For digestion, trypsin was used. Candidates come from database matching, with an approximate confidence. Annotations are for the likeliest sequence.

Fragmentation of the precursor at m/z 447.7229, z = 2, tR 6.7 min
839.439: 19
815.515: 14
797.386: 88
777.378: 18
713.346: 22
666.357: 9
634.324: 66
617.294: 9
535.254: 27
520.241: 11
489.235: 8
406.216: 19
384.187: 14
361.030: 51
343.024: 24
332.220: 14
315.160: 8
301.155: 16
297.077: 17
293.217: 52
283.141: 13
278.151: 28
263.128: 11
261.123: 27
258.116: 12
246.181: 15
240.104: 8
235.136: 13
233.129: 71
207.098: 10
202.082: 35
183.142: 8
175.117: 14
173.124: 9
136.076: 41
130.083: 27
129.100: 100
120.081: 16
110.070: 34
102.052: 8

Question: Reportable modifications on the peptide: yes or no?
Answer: No reportable modification.

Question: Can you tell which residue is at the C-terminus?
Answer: Lysine, written K.

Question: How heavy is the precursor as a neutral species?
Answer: Take the m/z, subtract 1.00728, multiply what remains by 2, and you get 893.431 Da.

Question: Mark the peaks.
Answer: immonium Y = 136.08; a2 = 233.13; b2 = 261.12; y2 = 278.15; y3 = 406.22; b4 = 489.24; internal-YVEQ = 520.24; y4 = 535.25; b5 = 617.29; y5 = 634.32; y6 = 797.39

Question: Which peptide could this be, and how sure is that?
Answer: {"PYVEQMK": 0.98}